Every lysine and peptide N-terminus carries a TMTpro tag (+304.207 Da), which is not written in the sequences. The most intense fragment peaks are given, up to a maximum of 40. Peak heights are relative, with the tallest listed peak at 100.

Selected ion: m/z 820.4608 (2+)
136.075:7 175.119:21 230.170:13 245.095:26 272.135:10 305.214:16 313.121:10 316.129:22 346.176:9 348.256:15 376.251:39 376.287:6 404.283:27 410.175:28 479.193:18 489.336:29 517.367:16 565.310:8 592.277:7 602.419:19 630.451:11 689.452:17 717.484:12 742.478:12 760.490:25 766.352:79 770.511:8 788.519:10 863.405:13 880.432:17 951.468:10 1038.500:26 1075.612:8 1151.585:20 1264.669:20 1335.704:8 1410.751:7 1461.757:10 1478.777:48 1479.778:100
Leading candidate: ALLSAPW[+31.9898]YLNR
Reliability: 0.90
Chemical formula: C70[13C]7H119N17[15N]2O20; Calculated monoisotopic mass: 1638.9054 Da; Precursor mass error: +1.0 ppm; Bond coverage: 7 of 10; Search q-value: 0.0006; Protein match: Beta-hexosaminidase subunit alpha (Hexa, P29416); Position in protein: 413-423; Taxon: Mus musculus
Ion assignments:
y1	175.119
y4	565.310
y6	880.432
y7	951.468
y8	1038.500
y9	1151.585
y10	1264.669
b1	376.251
b2	489.336
b3	602.419
b4	689.452
b5	760.490
b7	1075.612
y2-NH3	272.135
y5-NH3	766.352
y6-NH3	863.405
b5-H2O	742.478
a1	348.256
int. PW[+31.9898]	316.129
int. PW[+31.9898]Y	479.193
int. PW[+31.9898]YL	592.277
Imm-Y	136.075
whole tag	305.214

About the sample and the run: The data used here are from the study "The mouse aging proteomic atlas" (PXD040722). The sample was taken from Mus musculus. Recorded for this sample: strain: C57BL/6J; genotype: wild type; mixed in run: ages 6, 15, 24 and 30 months. The proteins underwent trypsin digestion. What were the spectra measured on? Orbitrap Fusion Lumos.